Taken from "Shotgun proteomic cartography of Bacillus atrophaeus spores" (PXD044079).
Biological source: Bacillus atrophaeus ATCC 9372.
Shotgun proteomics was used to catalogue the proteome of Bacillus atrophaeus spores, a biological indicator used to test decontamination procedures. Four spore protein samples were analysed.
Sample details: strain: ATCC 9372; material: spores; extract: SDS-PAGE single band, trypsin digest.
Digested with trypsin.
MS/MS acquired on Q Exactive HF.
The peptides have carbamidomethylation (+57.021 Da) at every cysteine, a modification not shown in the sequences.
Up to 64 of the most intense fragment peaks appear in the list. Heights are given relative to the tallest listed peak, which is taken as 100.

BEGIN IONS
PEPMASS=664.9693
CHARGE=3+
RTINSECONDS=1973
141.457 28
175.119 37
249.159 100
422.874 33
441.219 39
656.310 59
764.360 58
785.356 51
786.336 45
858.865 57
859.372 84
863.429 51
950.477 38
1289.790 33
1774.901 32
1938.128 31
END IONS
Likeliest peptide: YISRDQ[+0.9840]VSEEETNHER - 85%
Modified residues: deamidation on Q6; Monoisotopic mass: 1991.8821 Da; Share of listed intensity explained: 69%; Cleavages seen: 7 of 15; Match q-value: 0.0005; Protein: Elongation factor Ts (tsf, A0ABM5LWE4); Measured neutral mass: 1991.886 Da
Fragment ions:
175.119	y1+
249.159	a2+
441.219	y3+
656.310	y5+
764.360	b6+
785.356	y6+
858.865	y14++
859.372	y14++ 13C
863.429	b7+